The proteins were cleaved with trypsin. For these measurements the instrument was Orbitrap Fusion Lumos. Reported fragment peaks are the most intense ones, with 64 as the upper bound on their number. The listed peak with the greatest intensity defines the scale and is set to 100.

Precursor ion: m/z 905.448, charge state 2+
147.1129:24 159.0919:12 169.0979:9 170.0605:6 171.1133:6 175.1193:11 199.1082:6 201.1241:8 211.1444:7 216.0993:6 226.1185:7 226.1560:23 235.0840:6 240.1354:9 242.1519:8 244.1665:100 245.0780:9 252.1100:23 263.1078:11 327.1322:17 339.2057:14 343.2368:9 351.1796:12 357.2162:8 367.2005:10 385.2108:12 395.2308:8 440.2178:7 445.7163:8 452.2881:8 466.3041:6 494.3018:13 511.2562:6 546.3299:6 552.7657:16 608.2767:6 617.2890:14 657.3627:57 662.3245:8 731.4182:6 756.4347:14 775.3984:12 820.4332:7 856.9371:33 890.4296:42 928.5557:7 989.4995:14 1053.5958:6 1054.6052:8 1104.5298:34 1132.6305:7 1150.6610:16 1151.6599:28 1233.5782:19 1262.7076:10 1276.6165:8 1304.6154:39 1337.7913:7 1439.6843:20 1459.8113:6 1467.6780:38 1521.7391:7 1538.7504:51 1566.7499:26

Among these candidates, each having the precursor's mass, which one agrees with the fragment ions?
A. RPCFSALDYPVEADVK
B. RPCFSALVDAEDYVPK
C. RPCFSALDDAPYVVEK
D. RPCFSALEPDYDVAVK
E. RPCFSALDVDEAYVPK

Candidate E, RPCFSALDVDEAYVPK. Matching b and y ions: 4 for A, 8 for B, 4 for C, 2 for D and 14 for E.

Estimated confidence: 99%
Identified fragments: y2 (244.1665) | y14-H2O (1538.7504) | b8 (890.4296) | b12 (1304.6154) | b13 (1467.6780) | b10 (1104.5298) | b14 (1566.7499) | y1 (147.1129) | y2-H2O (226.1560) | a13 (1439.6843) | b11 (1233.5782) | b10 2+ (552.7657) | b11 2+ (617.2890) | b9 (989.4995) | b7 (775.3984) | int. DE (245.0780) | y3 (343.2368) | a12 (1276.6165) | b8 2+ (445.7163) | b6 (662.3245) | b11-H2O 2+ (608.2767)